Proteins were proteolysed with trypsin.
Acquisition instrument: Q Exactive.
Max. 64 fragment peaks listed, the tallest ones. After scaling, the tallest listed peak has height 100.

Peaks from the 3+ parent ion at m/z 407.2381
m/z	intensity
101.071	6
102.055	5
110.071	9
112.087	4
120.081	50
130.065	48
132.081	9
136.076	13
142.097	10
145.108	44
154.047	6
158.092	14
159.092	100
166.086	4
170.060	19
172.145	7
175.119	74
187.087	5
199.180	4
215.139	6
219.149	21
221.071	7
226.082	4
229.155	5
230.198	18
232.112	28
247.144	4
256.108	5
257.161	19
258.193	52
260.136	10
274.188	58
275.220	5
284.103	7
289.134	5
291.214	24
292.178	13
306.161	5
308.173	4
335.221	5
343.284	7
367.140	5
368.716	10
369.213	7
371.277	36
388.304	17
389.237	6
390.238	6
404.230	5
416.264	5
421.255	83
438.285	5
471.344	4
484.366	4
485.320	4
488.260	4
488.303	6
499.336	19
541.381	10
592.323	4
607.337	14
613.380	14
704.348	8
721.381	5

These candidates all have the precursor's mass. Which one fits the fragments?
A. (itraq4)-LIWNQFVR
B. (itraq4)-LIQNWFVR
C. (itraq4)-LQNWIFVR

B, namely (itraq4)-LIQNWFVR. Matched ions (b and y): 5 for A, 9 for B and 4 for C.

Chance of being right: 99%
Fragment ions:
159.092	imm(W)
421.255	y3
175.119	y1
274.188	y2
258.193	b1
120.081	imm(F)
145.108	cleaved tag
371.277	b2
219.149	int. FV-28
257.161	y2-17
499.336	b3
230.198	a1
607.337	y4
158.092	y1-17
613.380	b4
704.348	y5-17
343.284	a2
101.071	imm(Q)
404.230	y3-17
721.381	y5
247.144	int. FV
471.344	a3
112.087	imm(R-17)